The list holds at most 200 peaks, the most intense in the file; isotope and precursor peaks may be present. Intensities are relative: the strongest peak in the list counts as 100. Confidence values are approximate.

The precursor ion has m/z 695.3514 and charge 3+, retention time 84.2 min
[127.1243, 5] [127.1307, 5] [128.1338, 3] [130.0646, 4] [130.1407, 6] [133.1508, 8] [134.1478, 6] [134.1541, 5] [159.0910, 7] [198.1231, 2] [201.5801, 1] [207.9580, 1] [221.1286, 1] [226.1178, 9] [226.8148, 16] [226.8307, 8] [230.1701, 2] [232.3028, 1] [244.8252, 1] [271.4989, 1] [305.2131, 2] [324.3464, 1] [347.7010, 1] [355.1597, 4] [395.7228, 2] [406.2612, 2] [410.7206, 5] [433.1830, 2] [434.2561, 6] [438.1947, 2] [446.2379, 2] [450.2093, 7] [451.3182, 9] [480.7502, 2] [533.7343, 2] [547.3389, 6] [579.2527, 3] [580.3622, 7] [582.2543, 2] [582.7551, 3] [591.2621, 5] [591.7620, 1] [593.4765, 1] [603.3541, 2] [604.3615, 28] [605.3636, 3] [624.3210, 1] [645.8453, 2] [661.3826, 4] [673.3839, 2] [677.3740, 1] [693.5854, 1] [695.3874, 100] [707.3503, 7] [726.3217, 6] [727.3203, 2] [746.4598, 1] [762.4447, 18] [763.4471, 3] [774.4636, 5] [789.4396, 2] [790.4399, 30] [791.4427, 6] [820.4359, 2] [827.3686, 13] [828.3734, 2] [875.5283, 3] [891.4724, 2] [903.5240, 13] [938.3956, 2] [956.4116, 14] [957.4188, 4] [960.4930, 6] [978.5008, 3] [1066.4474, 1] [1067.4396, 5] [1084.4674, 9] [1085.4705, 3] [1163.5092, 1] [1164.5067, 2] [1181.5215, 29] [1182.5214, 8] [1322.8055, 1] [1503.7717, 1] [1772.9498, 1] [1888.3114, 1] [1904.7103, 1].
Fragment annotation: [(127.1243, "reporter ion"), (127.1307, "reporter ion"), (128.1338, "reporter ion"), (130.1407, "reporter ion"), (133.1508, "reporter ion"), (134.1478, "reporter ion"), (134.1541, "reporter ion"), (159.0910, "imm W"), (198.1231, "PQ-CO internal"), (226.1178, "PQ internal"), (305.2131, "cleaved tag"), (355.1597, "PQE internal"), (406.2612, "a1"), (433.1830, "y4-NH3"), (434.2561, "b1"), (450.2093, "y4"), (533.7343, "y9-H2O^2"), (547.3389, "b2"), (579.2527, "y5"), (582.2543, "y10-H2O^2"), (582.7551, "y10-NH3^2"), (591.2621, "y10^2"), (591.7620, "y10^2 13C"), (604.3615, "b3"), (605.3636, "b3 13C"), (726.3217, "y6"), (727.3203, "y6 13C"), (762.4447, "a4"), (763.4471, "a4 13C"), (790.4399, "b4"), (791.4427, "b4 13C"), (827.3686, "y7"), (828.3734, "y7 13C"), (875.5283, "a5"), (903.5240, "b5"), (938.3956, "y8-H2O"), (956.4116, "y8"), (957.4188, "y8 13C"), (1067.4396, "y9-NH3"), (1084.4674, "y9"), (1085.4705, "y9 13C"), (1163.5092, "y10-H2O"), (1164.5067, "y10-H2O 13C"), (1181.5215, "y10"), (1182.5214, "y10 13C")]
Plausible peptides:
* [+304.2071]-ELGWLPQETFESGMR | confident
Calculated mass: 2083.0369 Da
Precursor mass error: -2.2 ppm
Backbone bonds with an ion: 11 of 14
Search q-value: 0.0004
Measured neutral mass: 2083.032 Da

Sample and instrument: Proteins were subjected to digestion with trypsin. Tandem mass spectra were obtained on Orbitrap Fusion Lumos.